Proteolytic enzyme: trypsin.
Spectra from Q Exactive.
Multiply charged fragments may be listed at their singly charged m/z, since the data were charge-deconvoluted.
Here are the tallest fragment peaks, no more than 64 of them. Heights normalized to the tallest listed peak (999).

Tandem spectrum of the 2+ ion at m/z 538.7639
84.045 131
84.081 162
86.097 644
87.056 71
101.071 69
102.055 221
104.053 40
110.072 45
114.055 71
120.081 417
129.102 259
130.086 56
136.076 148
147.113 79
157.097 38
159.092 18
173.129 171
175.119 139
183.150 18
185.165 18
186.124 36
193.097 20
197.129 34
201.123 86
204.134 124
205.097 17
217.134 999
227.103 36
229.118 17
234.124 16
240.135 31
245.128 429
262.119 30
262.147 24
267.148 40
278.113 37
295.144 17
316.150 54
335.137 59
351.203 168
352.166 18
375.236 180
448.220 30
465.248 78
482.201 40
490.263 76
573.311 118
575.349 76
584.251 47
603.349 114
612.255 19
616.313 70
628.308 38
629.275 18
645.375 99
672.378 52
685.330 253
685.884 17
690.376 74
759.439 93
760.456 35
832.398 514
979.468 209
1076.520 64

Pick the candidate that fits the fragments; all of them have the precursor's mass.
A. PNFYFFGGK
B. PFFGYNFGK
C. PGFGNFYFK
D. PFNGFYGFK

PFFGYNFGK, candidate B. Matched ions (b and y): 3 for A, 9 for B, 2 for C and 5 for D.

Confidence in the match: 0.99
Peak labels: 84.08 (imm. K-NH3), 87.06 (imm. N), 120.08 (imm. F), 129.10 (y1-H2O), 130.09 (y1-NH3), 136.08 (imm. Y), 147.11 (y1), 186.12 (y2-H2O), 204.13 (y2), 205.10 (int(FG)), 217.13 (a2), 234.12 (int(NF-CO)), 245.13 (b2), 262.12 (int(NF)), 267.15 (int(FF-CO)), 278.11 (int(YN)), 295.14 (int(FF)), 335.14 (int(GYN)), 351.20 (y3), 352.17 (int(FFG)), 448.22 (y4-NH3), 465.25 (y4), 482.20 (int(FGYN)), 628.31 (y5), 685.33 (y6), 832.40 (y7), 979.47 (y8), 1076.52 (precursor)